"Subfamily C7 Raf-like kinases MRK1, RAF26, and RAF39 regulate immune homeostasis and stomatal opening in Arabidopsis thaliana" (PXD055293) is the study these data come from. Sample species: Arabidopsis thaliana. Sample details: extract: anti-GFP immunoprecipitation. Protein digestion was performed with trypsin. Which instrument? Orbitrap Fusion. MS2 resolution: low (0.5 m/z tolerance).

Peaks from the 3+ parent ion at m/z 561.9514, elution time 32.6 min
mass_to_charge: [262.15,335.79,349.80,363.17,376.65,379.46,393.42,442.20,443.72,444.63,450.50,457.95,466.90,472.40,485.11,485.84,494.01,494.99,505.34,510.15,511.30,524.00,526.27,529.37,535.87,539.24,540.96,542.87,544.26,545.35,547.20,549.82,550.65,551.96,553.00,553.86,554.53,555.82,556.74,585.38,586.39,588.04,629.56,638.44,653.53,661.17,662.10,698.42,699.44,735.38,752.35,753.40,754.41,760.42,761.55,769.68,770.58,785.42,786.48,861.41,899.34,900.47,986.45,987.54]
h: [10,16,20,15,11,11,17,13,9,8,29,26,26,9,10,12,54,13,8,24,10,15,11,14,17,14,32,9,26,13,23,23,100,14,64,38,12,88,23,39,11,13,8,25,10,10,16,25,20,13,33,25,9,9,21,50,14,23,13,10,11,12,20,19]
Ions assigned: y3 +SEK (363.17) | y4 +M(+15.99) (510.15) | y5 +Q (638.44) | y6 +N (752.35) | y7 +F (899.34) | y7++ (450.50) | y8 +S (986.45) | y8++ (494.01) | y9++ +L (550.65) | b5 (585.38) | b6 +L (698.42) | b6++ (349.80) | b7 +S (785.42) | b7++ (393.42) | b8++ +F (466.90) | b9++ +N (524.00) | b10++ +Q (588.04) | b13++ +M(+15.99)SE (769.68) | y4 M+1 (511.30) | b5 M+1 (586.39) | b7 M+1 (786.48)
Peptide call: LRSDILSFNQM(+15.99)SEK (high)
PTMs: oxidation on M11 | Error: +1.5 ppm | Intensity explained: 43% | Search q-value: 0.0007 | Neutral mass: 1682.832 Da